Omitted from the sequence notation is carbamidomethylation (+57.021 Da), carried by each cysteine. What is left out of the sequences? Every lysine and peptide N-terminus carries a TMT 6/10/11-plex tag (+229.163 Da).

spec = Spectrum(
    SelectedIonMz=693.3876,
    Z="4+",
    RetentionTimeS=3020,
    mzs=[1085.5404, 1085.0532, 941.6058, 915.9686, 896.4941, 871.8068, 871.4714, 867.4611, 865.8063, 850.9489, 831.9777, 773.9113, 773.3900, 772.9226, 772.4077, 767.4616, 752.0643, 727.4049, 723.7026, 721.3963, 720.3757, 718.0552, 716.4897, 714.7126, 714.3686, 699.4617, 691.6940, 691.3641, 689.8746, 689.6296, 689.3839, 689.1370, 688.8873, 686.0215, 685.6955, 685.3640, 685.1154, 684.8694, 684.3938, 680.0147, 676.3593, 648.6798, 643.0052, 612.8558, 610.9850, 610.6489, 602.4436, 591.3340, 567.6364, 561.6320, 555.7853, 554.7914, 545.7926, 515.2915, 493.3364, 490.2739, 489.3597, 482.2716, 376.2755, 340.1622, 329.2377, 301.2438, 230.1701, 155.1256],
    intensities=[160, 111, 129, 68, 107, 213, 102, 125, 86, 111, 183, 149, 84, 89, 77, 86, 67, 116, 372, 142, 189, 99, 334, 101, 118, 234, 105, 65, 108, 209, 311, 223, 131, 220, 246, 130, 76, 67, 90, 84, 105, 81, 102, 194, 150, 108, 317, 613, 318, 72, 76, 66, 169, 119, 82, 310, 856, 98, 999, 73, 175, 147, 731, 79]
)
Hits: {"VFDEFKPLVEEPQNLIK with a calcium ion in place of two protons (+37.947 Da) (unlocalised)": 0.90}
Protein: Albumin (ALB, P02768)
Location: 397-413
Protein's organism: Homo sapiens
Peak annotations: whole tag 230.17 | a(1) 301.24 | b(1) 329.24 | PQN internal 340.16 | y(1) 376.28 | y(2) 489.36 | y(7)-H2O++ 545.79 | y(7)++ 554.79 | b(3) 591.33 | y(3) 602.44 | b(6)++ 612.86 | y(13)+++ 684.39 | p-H2O++++ 688.89 | p-NH3++++ 689.14 | p-NH3++++ 13C 689.38 | p-NH3++++ 13C2 689.63 | p-NH3++++ 13C3 689.87 | y(4)-NH3 699.46 | y(4) 716.49 | b(4) 720.38 | y(14)+++ 727.40 | b(9)++ 767.46 | y(11)++ 773.91 | b(10)++ 831.98 | y(6) 941.61 | b(14)++ 1085.05

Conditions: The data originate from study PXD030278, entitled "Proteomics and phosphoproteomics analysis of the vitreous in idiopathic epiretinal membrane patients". Sample from Homo sapiens. The sample: material: vitreous humor. Proteins were proteolysed with trypsin. Precursors were fragmented using HCD; instrument: Orbitrap Exploris 480.